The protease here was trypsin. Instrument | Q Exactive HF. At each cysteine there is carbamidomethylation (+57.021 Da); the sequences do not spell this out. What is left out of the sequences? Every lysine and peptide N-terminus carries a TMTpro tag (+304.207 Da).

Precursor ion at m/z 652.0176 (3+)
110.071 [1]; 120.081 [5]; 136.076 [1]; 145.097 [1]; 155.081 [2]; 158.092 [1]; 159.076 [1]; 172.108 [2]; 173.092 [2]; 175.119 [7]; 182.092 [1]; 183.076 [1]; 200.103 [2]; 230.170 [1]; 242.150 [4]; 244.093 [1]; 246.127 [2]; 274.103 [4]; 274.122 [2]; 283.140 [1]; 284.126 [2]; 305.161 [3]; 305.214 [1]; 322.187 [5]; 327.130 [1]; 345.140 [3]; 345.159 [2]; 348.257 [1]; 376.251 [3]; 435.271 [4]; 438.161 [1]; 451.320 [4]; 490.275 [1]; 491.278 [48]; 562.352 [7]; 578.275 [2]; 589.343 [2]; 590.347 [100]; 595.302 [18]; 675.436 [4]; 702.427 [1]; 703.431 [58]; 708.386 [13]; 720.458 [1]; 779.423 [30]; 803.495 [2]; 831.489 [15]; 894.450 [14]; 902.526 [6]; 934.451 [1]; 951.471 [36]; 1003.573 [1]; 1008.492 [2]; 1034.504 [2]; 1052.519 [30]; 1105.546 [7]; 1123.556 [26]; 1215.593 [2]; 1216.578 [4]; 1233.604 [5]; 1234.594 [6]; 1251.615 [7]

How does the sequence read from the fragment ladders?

The precursor's neutral mass is 1953.031 Da, given m/z 652.0176 and charge 3+.

With water plus a proton (19.018) as the starting point, the y ladder from the C-terminus reads:
y1 175.119: +156.101 = R
y2 322.187: +147.068 = F
y3 435.271: +113.084 = L/I
y4 595.302: +160.031 = C(+57.02)
y5 708.386: +113.084 = L/I
y6 779.423: +71.037 = A
y7 894.450: +115.027 = D
y8 951.471: +57.021 = G
y9 1052.519: +101.048 = T
y10 1123.556: +71.037 = A
y11 1251.615: +128.059 = Q
Taking the last y ion from MH+ leaves 702.42 = a gap, left open

Reading from the N-terminal end, the b series starts at a proton (1.007):
b1 376.251: +375.244 = A with the terminal +304.21
b2 491.278: +115.027 = D
b3 590.347: +99.069 = V
b4 703.431: +113.084 = L/I
b5 831.489: +128.058 = Q
b6 902.526: +71.037 = A
b7 1003.573: +101.047 = T

The spectrum matches ADVIQATGDAICIFR, whose calculated mass is 1953.031 Da. The mass differences alone cannot distinguish L from I.

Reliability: confident, 99%
Interpreted peaks: [(175.12, "y1"), (322.19, "y2"), (435.27, "y3"), (595.30, "y4"), (708.39, "y5"), (779.42, "y6"), (894.45, "y7"), (951.47, "y8"), (1052.52, "y9"), (1123.56, "y10"), (1251.62, "y11"), (376.25, "b1"), (491.28, "b2"), (590.35, "b3"), (703.43, "b4"), (831.49, "b5"), (902.53, "b6"), (1003.57, "b7"), (158.09, "y1-NH3"), (305.16, "y2-NH3"), (578.28, "y4-NH3"), (934.45, "y8-NH3"), (1034.50, "y9-H2O"), (1105.55, "y10-H2O"), (1233.60, "y11-H2O"), (1234.59, "y11-NH3"), (348.26, "a1"), (562.35, "a3"), (675.44, "a4"), (803.50, "a5"), (145.10, "internal AT-CO"), (155.08, "internal AT-H2O"), (159.08, "internal TG"), (172.11, "internal QA-CO"), (173.09, "internal AT"), (200.10, "internal QA"), (242.15, "internal IQ"), (244.09, "internal GDA"), (246.13, "internal IC-CO"), (274.10, "internal TGD"), (274.12, "internal IC"), (345.14, "internal ATGD"), (345.16, "internal AIC"), (120.08, "F immonium"), (305.21, "intact tag")]